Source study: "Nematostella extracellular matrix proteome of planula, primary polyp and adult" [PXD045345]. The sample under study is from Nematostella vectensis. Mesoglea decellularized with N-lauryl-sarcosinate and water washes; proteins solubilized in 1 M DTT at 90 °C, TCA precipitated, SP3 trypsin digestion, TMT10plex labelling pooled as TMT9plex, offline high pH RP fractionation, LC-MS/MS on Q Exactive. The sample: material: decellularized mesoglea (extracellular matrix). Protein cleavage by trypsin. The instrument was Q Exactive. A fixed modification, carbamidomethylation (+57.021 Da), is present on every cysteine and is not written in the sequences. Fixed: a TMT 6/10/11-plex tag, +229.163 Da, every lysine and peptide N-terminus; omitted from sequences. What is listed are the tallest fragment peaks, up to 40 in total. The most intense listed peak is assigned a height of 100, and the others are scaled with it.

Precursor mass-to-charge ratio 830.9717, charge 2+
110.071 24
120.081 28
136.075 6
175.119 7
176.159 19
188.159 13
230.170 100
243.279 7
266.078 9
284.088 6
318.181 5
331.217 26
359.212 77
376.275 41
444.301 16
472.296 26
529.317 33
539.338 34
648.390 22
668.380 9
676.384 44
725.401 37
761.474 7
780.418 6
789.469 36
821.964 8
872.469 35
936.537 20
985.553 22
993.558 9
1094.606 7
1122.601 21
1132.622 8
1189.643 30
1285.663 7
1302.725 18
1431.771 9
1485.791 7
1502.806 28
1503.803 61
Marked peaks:
y1 +K	376.275
y2 +Y	539.338
y3 +Q(+0.98)	668.380
y4 +G	725.401
y5 +F	872.469
y6 +L	985.553
y7 +F	1132.622
y8 +G	1189.643
y9 +I	1302.725
b1 +E	359.212
b2 +I	472.296
b3 +G	529.317
b4 +F	676.384
b5 +L	789.469
b6 +F	936.537
b7 +G	993.558
b8 +Q(+0.98)	1122.601
b9 +Y	1285.663
a1	331.217
a2	444.301
a4	648.390
a5	761.474
a8	1094.606
precursor-18^2+	821.964
int IGF	318.181
immonium F	120.081
immonium Y	136.075
tag ion	230.170
Peptide candidates:
1) EIGFLFGQ(+0.98)YK (almost certain)
Molecular formula: C75[13C]8H123N13[15N]2O20 | Calculated monoisotopic mass: 1659.9278 Da | Precursor error: +0.6 ppm | Intensity explained: 79% | Bonds covered: 9 of 9 | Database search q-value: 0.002 | Measured neutral mass: 1659.929 Da